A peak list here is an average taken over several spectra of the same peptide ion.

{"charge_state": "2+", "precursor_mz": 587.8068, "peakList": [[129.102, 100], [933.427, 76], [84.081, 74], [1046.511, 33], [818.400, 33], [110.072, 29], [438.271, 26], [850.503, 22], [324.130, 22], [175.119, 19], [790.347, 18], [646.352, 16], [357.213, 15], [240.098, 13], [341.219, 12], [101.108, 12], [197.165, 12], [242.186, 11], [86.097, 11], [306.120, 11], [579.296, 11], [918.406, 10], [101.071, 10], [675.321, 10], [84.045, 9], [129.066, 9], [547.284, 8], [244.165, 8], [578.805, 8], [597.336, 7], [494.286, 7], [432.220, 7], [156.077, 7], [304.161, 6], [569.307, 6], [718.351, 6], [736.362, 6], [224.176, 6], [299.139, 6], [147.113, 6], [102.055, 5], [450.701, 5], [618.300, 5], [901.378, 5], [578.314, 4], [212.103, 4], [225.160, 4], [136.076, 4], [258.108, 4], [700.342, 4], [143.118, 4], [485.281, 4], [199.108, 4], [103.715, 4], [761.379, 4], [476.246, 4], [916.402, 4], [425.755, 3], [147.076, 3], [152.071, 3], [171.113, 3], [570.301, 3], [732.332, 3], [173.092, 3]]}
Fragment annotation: 175.119 is y1; 304.161 is y2; 476.246 is y4; 547.284 is y5; 646.352 is y6; 761.379 is y7; 818.400 is y8; 933.427 is y9; 1046.511 is y10; 242.186 is b2; 357.213 is b3; 916.402 is y9-NH3; 224.176 is b2-H2O; 225.160 is b2-NH3; 101.108 is a1; 578.805 is prec-H2O++; 579.296 is prec-NH3++; 84.045 is E-H2O immonium; 84.081 is K-NH3 immonium; 86.097 is L/I immonium; 102.055 is E immonium
Likeliest peptide: KLN[Deamidated]GDVAATER [very high]
Mods: deamidation on N3; Calculated monoisotopic mass: 1173.5990 Da; Taxon: Escherichia coli

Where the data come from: Sampled organism(s): Escherichia coli. The fragmentation method was HCD.